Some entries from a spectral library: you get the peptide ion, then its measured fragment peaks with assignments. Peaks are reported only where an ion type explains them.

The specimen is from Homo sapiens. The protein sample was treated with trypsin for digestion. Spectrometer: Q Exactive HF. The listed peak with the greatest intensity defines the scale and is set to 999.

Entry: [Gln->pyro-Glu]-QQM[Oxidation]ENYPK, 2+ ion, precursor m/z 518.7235
136.08 107 immonium Y
147.11 258 y1
212.10 132 a2
240.10 354 b2
244.17 999 y2
277.09 90 int M[Oxidation]E
278.11 76 int NY
323.14 53 b3-CH4SO
387.13 206 b3
391.13 67 int M[Oxidation]EN
407.23 206 y3
486.72 73 parent-CH4SO 2+
499.15 39 b4-NH3
516.17 34 b4
521.28 117 y4
554.19 34 int M[Oxidation]ENY
566.22 72 b5-CH4SO
613.19 27 b5-NH3
650.32 197 y5
729.29 66 b6-CH4SO
733.35 105 y6-CH4SO
793.28 39 b6
797.35 88 y6
Estimated confidence: almost certain, 99%

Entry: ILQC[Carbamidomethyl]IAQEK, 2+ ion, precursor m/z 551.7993
133.04 126 immonium C(cam)
147.11 502 y1
199.18 999 a2
227.17 200 b2
242.15 197 int LQ
387.19 171 y3-NH3
404.22 141 y3
429.71 275 y7-H2O 2+
430.21 163 y7-NH3 2+
475.25 514 y4
588.33 271 y5
748.36 667 y6
858.43 229 y7-H2O
859.40 414 y7-NH3
876.42 555 y7
989.51 122 y8
Estimated confidence: almost certain, 99%

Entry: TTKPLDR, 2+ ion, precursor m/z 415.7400
203.10 62 b2
230.15 114 int TK
250.65 58 y4 2+
290.15 39 y2
306.18 49 y5-NH3 2+
314.69 105 y5 2+
365.21 32 y6 2+
500.28 999 y4
628.38 179 y5
729.44 27 y6
Estimated confidence: almost certain, 98%